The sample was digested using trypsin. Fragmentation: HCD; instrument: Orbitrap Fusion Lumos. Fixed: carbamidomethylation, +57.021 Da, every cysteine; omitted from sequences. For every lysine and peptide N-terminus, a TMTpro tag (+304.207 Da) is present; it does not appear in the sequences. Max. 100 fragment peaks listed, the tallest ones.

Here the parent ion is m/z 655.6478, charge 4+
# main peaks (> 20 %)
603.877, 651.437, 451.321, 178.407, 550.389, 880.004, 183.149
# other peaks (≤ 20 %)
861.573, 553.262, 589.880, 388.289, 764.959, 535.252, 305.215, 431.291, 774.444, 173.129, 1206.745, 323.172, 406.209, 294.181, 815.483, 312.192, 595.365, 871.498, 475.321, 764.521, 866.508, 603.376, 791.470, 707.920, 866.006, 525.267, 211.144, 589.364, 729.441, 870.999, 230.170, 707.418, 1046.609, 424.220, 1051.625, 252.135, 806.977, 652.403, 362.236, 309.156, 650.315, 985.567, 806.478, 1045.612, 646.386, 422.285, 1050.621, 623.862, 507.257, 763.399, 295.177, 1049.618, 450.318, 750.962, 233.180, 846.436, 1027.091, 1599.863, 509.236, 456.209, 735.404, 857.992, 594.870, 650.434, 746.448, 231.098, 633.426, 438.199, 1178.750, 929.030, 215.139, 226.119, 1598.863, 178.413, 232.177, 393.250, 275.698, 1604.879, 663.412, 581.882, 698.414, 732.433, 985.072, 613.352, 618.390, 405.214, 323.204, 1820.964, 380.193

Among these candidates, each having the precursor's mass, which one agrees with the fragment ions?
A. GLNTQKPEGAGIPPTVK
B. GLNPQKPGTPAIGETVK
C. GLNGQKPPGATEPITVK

Answer C: GLNGQKPPGATEPITVK. Looking at matched b and y ions, we get 8 for A, 8 for B and 21 for C.

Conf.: 99%
Peaks accounted for: [(183.149, "int(PI-CO)"), (211.144, "int(PI)"), (215.139, "int(IT)"), (226.119, "int(PGA)"), (231.098, "int(TE)"), (252.135, "int(PPG)"), (275.698, "y2++"), (294.181, "int(PIT-H2O)"), (305.215, "cleaved tag"), (312.192, "int(PIT)"), (323.172, "int(PPGA)"), (362.236, "b1"), (422.285, "y5-H2O++"), (424.220, "int(PPGAT)"), (431.291, "y5++"), (451.321, "y1"), (456.209, "int(PGATE)"), (475.321, "b2"), (550.389, "y2"), (553.262, "int(PPGATE)"), (589.364, "b3"), (594.870, "b6-H2O++"), (595.365, "b6-NH3++"), (603.877, "b6++"), (618.390, "a4"), (633.426, "y3-H2O"), (646.386, "b4"), (651.437, "y3"), (652.403, "b7++"), (698.414, "y11-H2O++"), (707.418, "y11++"), (707.920, "y11++ M+1"), (729.441, "b9++"), (732.433, "int(NGQK)"), (746.448, "a5"), (764.521, "y4"), (764.959, "b10++"), (774.444, "b5"), (806.478, "b11-H2O++"), (806.977, "b11-NH3++"), (815.483, "b11++"), (861.573, "y5"), (870.999, "b12-H2O++"), (871.498, "b12-NH3++"), (880.004, "b12++"), (985.072, "b14++"), (1027.091, "b15-NH3++"), (1178.750, "a6"), (1206.745, "b6")]